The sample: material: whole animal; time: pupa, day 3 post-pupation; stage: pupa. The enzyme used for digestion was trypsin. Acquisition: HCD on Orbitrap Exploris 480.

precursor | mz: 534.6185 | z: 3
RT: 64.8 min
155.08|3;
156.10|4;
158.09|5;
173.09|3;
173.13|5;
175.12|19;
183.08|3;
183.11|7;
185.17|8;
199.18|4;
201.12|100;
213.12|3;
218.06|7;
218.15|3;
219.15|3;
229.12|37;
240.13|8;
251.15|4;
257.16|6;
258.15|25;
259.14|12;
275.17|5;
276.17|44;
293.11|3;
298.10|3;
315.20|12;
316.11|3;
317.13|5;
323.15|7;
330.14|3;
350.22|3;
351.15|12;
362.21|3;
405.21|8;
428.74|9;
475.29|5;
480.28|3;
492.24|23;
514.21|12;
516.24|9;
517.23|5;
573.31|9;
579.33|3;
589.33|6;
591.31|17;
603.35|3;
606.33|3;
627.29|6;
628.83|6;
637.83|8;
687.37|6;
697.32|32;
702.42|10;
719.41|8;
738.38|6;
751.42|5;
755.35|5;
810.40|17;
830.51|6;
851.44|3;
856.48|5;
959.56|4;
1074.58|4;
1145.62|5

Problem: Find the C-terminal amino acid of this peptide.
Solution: K, lysine.

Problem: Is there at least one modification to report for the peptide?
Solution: No, none.

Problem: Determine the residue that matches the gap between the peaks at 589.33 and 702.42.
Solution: With a residue mass of 113.08, leucine or isoleucine (L/I) matches the gap of 113.09.

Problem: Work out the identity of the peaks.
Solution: 201.12 = a2 | 229.12 = b2 | 257.16 = y2-H2O | 258.15 = y2-NH3 | 275.17 = y2 | 298.10 = int. EAD-H2O | 316.11 = int. EAD | 475.29 = y4 | 480.28 = y8++ | 573.31 = y10++ | 589.33 = y5 | 628.83 = y11-H2O++ | 637.83 = y11++ | 687.37 = y12++ | 702.42 = y6 | 830.51 = y7 | 959.56 = y8 | 1074.58 = y9 | 1145.62 = y10

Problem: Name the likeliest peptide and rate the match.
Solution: {"DLVEADEKLNSLQK": "high, 99%"}
Further peaks fit a co-eluting peptide: VIHLTNLMK, 2+, precursor 534.82. Ions: 350.22 = b3 | 606.33 = y5 | 719.41 = y6 | 856.48 = y7